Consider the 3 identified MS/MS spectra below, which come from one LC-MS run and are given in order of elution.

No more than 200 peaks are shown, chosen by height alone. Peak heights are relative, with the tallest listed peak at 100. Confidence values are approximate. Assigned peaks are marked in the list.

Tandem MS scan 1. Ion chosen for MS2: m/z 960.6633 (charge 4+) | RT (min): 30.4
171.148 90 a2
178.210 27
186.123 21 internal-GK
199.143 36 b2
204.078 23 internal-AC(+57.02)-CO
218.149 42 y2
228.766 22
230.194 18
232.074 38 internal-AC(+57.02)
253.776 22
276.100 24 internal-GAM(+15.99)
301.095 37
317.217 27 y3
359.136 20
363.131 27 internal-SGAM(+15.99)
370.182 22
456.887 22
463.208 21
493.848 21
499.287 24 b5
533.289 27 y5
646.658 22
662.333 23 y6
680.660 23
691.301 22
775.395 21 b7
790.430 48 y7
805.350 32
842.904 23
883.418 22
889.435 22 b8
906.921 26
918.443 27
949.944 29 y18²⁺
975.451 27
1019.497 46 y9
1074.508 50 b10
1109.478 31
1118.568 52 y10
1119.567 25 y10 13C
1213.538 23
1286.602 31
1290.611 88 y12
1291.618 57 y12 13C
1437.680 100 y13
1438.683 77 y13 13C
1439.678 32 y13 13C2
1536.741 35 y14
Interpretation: VVGKDEFNNAC(+57.02)AC(+57.02)SAAC(+57.02)SSGAM(+15.99)VFGDVNDKESEVAK
P(correct): 90%
Protein match: 4Fe-4S ferredoxin, iron-sulfur binding domain protein (Fjoh_1635, A5FJF2) | Location: 955-990 | Observed mass: 3838.624 Da

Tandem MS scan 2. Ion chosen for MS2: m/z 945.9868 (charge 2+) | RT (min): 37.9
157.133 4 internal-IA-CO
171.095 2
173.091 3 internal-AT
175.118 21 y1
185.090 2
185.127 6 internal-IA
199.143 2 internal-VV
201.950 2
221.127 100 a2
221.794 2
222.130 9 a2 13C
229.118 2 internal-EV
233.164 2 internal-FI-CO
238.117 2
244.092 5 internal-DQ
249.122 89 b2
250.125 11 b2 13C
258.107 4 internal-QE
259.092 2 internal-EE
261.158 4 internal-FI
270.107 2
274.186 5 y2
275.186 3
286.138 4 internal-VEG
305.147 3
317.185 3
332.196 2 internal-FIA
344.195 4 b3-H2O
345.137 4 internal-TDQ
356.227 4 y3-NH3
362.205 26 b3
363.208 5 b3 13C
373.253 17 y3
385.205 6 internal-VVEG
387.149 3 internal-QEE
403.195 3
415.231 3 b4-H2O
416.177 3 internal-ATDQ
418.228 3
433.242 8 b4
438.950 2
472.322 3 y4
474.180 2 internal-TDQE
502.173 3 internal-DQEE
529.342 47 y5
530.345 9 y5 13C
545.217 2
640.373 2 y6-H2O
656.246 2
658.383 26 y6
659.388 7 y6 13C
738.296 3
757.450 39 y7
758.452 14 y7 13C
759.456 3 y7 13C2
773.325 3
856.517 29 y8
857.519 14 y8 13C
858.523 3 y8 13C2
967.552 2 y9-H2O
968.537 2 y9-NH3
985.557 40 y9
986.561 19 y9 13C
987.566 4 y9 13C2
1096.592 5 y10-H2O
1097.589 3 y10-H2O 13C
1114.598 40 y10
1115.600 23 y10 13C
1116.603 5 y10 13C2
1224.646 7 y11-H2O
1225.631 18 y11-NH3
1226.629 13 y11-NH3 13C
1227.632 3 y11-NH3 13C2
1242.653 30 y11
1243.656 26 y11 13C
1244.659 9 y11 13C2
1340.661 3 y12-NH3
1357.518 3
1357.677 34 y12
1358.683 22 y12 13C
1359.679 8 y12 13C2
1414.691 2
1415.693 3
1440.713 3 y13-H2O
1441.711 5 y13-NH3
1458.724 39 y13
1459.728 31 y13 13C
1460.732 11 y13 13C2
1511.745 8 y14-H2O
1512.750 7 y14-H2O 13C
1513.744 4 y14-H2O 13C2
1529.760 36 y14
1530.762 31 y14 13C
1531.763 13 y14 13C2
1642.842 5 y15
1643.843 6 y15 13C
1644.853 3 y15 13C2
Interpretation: TFIATDQEEVVEGVVVR
P(correct): 99%
Protein match: 30S ribosomal protein S1 (rpsA, A5FG81) | Location: 42-58 | Observed mass: 1889.959 Da

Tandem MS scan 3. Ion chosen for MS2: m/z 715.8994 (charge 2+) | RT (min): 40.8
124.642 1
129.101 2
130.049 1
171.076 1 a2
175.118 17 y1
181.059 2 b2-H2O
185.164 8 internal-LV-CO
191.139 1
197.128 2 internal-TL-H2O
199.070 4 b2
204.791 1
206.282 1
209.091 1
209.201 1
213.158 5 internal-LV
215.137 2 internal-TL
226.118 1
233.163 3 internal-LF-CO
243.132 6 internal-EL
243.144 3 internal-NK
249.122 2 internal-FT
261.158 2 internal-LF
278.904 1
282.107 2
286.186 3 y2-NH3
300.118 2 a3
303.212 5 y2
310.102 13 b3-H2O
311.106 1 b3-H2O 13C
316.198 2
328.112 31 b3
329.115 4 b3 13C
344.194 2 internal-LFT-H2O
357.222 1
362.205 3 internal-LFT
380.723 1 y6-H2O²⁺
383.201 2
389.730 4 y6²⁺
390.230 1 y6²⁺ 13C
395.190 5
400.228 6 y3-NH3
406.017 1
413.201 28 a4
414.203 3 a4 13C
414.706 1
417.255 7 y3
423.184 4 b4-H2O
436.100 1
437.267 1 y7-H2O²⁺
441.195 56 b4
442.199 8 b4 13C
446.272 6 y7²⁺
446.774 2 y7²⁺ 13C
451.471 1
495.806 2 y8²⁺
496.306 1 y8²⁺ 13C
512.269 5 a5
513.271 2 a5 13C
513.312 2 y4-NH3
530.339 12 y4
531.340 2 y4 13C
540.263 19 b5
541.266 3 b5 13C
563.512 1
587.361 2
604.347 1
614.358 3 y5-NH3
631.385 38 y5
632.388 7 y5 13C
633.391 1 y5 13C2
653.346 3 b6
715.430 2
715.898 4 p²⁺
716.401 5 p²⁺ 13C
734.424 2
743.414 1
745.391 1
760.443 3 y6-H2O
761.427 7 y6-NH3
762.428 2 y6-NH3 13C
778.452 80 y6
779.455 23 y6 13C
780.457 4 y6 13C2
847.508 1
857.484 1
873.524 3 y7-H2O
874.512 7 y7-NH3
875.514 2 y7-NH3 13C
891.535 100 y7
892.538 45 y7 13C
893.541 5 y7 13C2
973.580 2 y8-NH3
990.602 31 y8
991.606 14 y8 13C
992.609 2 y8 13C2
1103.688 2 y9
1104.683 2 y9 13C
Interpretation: (-17.03)-QSELVLFTLNKR
P(correct): 99%
Protein match: Uroporphyrin-III C/tetrapyrrole (Corrin/Porphyrin) methyltransferase (Fjoh_0007, A5FP30) | Location: 58-69 | Observed mass: 1429.784 Da

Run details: The biological material was derived from Flavobacterium johnsoniae UW101. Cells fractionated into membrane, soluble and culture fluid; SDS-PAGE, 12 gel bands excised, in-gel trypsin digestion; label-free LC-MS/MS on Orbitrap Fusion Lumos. Recorded for this sample: strain: UW101; material: soluble fraction; extract: SDS-PAGE gel bands, trypsin digest. The digesting enzyme was trypsin. Tandem mass spectra were obtained on Orbitrap Fusion Lumos.